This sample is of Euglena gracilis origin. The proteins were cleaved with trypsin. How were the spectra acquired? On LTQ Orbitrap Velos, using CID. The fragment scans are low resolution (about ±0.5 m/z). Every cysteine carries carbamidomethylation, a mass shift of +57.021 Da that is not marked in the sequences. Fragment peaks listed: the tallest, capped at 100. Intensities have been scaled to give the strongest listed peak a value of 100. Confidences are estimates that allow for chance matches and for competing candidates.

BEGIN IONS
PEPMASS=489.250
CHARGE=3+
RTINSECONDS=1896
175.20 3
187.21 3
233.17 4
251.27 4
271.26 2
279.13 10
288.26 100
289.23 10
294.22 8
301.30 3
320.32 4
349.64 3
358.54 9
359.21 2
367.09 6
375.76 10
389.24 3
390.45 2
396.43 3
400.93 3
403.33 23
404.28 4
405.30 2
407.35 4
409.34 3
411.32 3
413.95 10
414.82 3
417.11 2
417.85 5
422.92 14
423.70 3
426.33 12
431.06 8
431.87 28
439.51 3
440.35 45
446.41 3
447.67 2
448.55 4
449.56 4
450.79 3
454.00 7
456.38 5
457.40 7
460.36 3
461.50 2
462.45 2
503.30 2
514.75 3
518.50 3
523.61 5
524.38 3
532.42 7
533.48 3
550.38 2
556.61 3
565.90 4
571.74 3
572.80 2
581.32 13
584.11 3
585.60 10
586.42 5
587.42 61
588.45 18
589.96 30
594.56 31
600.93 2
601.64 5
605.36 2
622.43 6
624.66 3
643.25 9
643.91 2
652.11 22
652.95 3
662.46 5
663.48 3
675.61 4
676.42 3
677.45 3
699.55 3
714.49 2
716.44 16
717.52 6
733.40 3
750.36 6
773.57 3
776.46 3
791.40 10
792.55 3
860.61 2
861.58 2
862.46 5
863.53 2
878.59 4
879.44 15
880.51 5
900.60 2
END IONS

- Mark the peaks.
  175.20 -> y1; 288.26 -> y2; 403.33 -> y3; 587.42 -> y5; 294.22 -> y5^2; 716.44 -> y6; 422.92 -> y7^2; 594.56 -> y10^2; 652.11 -> y11^2; 279.13 -> b2; 622.43 -> b5; 750.36 -> b6; 375.76 -> b6^2; 879.44 -> b7; 440.35 -> b7^2; 589.96 -> b10^2; 413.95 -> y7-18^2; 585.60 -> y10-18^2; 389.24 -> b3-18; 404.28 -> y3 13C; 588.45 -> y5 13C; 717.52 -> y6 13C; 880.51 -> b7 13C

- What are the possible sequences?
  YDKTNQELADLR
ID confidence: firm

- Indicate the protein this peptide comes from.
  Paraflagellar rod protein PR40 (O81156), residues 153 to 164.

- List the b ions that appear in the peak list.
  b2, b5, b6, b7 and b10.